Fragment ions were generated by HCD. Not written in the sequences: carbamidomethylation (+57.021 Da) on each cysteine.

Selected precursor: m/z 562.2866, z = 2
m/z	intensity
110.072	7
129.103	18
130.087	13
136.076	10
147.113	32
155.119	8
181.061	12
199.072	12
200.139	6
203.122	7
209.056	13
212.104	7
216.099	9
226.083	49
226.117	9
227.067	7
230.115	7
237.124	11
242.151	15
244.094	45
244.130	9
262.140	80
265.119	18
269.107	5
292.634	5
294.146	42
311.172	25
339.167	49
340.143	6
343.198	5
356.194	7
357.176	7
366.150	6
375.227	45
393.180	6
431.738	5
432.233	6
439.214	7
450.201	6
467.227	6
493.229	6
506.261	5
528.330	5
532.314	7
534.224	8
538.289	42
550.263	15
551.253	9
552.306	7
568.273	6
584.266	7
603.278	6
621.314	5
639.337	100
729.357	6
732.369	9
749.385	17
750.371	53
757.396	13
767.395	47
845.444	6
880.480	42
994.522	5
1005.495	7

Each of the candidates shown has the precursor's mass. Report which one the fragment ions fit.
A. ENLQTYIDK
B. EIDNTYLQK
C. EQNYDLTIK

A = ENLQTYIDK.

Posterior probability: 0.99
Ion assignments: {"129.103": "y1-H2O", "130.087": "y1-NH3", "136.076": "Y immonium", "147.113": "y1", "212.104": "internal-QT-H2O", "216.099": "a2", "226.083": "b2-H2O", "227.067": "b2-NH3", "230.115": "internal-QT", "237.124": "internal-TY-CO", "242.151": "internal-LQ", "244.094": "b2", "244.130": "y2-H2O", "262.140": "y2", "265.119": "internal-TY", "339.167": "b3-H2O", "343.198": "internal-LQT", "356.194": "internal-NLQ", "357.176": "b3", "375.227": "y3", "393.180": "internal-QTY", "431.738": "y7-H2O^2", "432.233": "y7-NH3^2", "467.227": "b4-H2O", "493.229": "internal-TYID", "506.261": "internal-LQTY", "538.289": "y4", "568.273": "b5-H2O", "639.337": "y5", "749.385": "y6-H2O", "750.371": "y6-NH3", "767.395": "y6", "880.480": "y7", "994.522": "y8"}